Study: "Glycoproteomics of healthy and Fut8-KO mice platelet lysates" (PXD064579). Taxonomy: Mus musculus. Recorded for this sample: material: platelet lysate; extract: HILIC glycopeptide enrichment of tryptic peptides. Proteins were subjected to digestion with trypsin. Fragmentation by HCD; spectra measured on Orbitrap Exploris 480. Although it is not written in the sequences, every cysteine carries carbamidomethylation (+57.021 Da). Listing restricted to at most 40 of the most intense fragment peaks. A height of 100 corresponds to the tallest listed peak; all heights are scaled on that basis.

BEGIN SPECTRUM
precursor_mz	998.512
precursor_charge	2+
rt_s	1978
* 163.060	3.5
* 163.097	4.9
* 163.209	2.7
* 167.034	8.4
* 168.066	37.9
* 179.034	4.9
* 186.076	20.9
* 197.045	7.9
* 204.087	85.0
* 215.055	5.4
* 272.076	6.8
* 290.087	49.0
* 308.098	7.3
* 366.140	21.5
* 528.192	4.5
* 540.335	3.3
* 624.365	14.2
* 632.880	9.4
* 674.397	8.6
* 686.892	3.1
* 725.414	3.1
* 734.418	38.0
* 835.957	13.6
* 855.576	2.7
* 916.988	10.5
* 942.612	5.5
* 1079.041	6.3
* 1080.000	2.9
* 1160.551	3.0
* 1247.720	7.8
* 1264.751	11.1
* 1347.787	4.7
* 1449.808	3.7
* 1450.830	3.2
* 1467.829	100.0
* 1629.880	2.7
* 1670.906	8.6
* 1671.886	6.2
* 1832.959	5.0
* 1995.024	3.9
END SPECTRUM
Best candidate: ANHSGAVVLLKR plus an N-glycan near 730 Da; its composition is open, taking the precursor as the M+1 isotope peak
ID confidence: good, 90%
Next best: nothing close
What each peak is:
- HexNAc-2H2O, 168.066
- HexNAc-H2O, 186.076
- HexNAc, 204.087
- HexHexNAc, 366.140
- Hex2HexNAc, 528.192
- y(10)^2, 540.335
- Y0^2, 632.880
- Y1^2, 734.418
- Y2^2, 835.957
- y(8), 855.576
- Y3^2, 916.988
- y(9), 942.612
- Y0, 1264.751
- Y1, 1467.829
- Y2, 1670.906
- Y3, 1832.959
- Y4, 1995.024